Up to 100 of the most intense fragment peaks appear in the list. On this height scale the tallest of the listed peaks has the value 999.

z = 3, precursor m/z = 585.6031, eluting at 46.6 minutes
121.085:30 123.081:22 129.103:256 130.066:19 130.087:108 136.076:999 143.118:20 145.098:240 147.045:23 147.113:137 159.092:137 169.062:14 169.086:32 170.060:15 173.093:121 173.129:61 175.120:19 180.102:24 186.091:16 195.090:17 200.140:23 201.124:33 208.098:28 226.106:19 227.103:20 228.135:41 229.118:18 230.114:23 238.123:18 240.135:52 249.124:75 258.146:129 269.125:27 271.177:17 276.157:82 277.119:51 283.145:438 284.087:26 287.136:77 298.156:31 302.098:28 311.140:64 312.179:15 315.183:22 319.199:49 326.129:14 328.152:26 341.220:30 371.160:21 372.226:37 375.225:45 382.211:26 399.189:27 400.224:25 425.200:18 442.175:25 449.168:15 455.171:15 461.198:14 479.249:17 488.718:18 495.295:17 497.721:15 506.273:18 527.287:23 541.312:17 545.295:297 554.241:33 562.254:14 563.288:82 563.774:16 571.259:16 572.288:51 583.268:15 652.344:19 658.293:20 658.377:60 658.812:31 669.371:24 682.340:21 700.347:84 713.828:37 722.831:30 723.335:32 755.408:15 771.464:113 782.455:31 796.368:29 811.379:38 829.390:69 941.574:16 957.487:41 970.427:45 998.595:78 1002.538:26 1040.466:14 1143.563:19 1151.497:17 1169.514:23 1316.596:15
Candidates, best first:
1. YFEGDWKEHGMVEK (99%)
Mods: none; Molecular formula: C80H111N19O24S; Error: +6.0 ppm; Share of listed intensity explained: 58%; Cleavages seen: 10 of 13; From protein: Hydrazine synthase subunit alpha (kuste2861, Q1Q0T2); Position in protein: 176-189
Marked peaks:
immonium Y 136.076
a2 283.145
y1-H2O 129.103
y1 147.113
immonium W 159.092
y2-H2O 258.146
y1-NH3 130.087
y6 700.347
y5 563.288
y2 276.157
internal-FE-CO 249.124
y7 829.390
b2 311.140
internal-FE 277.119
y9++ 572.288
y3 375.225
y8 957.487
y7-H2O 811.379
y12-H2O++ 713.828
internal-VE-CO 201.124
y12++ isotope 723.335
y12++ 722.831
y13++ 796.368
internal-EGD 302.098
internal-EGD-H2O 284.087
internal-WK 315.183
y6-H2O 682.340
y9 1143.563
internal-VE 229.118
internal-HGMV 425.200
y8++ 479.249
internal-HG 195.090
y9-NH3++ 563.774
internal-FEGD 449.168
internal-EHGM 455.171
internal-HGM 326.129

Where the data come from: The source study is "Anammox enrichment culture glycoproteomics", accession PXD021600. Organisms in this study: Candidatus Kuenenia stuttgartensis and Candidatus Brocadia sapporoensis. Digestion: trypsin. Instrument: Q Exactive (fragmentation by HCD).